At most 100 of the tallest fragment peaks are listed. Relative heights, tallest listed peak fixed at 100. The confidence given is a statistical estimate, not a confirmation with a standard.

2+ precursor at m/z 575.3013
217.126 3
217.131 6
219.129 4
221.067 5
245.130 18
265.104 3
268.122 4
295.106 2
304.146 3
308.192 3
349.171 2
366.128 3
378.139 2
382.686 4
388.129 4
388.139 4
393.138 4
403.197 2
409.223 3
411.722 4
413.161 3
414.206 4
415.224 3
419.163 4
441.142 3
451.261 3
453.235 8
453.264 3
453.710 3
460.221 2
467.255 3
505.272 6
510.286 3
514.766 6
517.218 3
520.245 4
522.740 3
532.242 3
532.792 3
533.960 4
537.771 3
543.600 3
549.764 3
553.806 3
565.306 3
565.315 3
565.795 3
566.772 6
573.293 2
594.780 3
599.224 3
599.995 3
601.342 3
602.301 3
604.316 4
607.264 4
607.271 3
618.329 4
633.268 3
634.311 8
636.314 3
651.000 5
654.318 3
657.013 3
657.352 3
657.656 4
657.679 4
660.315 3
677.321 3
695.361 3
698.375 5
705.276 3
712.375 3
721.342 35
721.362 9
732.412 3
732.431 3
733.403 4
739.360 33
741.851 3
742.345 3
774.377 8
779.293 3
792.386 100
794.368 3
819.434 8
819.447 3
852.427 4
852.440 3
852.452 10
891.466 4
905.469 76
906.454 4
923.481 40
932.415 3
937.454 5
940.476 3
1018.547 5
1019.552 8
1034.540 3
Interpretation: MLIASEQTTR
How sure: almost certain
Close rivals: none
Explained intensity: 41%; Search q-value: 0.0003; From protein: VWFA domain-containing protein (NEF87_004999, A0ABY6HYV6); Location: 220-229; Protein's organism: Candidatus Lokiarchaeum; Neutral mass: 1148.588 Da
Fragment matches:
- a2, 217.131
- b2, 245.130
- y8 2+, 453.235
- y4, 505.272
- y5, 634.311
- y6, 721.342
- y7-H2O, 774.377
- y7, 792.386
- y8, 905.469
- y9, 1018.547

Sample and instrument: Taxon: Candidatus Lokiarchaeum ossiferum. Digested with trypsin. MS instrument: timsTOF HT.